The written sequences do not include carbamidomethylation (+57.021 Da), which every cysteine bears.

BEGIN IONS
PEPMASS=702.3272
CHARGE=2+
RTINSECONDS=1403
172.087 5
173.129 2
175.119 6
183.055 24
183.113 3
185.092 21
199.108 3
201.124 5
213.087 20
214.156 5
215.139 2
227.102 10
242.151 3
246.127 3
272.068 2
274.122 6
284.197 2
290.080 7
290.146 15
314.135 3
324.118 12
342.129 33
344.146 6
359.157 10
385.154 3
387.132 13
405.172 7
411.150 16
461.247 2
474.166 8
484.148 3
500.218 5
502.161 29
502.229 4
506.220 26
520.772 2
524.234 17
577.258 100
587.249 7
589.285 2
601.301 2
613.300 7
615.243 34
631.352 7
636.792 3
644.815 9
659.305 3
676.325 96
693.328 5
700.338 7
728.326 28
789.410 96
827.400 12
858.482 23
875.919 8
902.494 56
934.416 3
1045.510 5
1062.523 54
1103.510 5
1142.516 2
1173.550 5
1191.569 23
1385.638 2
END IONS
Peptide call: DPECLLVATDRD
Assignment confidence: very high
Monoisotopic mass: 1402.6398 Da; Precursor error: +0.0 ppm; Backbone bonds with an ion: 10 of 11; Measured neutral mass: 1402.640 Da; Order taken from the database: R11-D12
Fragment matches: a(2) (185.092); internal PE-CO (199.108); b(2) (213.087); internal PE (227.102); internal CL-CO (246.127); internal EC-H2O (272.068); internal CL (274.122); internal LVA (284.197); internal EC (290.080); y(2) (290.146); a(3) (314.135); b(3)-H2O (324.118); b(3) (342.129); internal PEC (387.132); y(3) (405.172); a(4) (474.166); b(4)-H2O (484.148); internal PECL (500.218); b(4) (502.161); y(4) (506.220); y(5) (577.258); a(5) (587.249); internal PECLL (613.300); b(5) (615.243); y(11)++ (644.815); y(6)-NH3 (659.305); y(6) (676.325); precursor-H2O++ (693.328); a(6) (700.338); b(6) (728.326); y(7) (789.410); b(7) (827.400); y(8) (902.494); y(9) (1062.523); y(10)-H2O (1173.550); y(10) (1191.569)

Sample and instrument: Sample from Homo sapiens. Sample conditions: run type: fraction series; strain: Jurkat; material: cell lysate; extract: ubiquitinated peptides (COFRADIC enrichment); method: Q Exactive. Frag. method: HCD.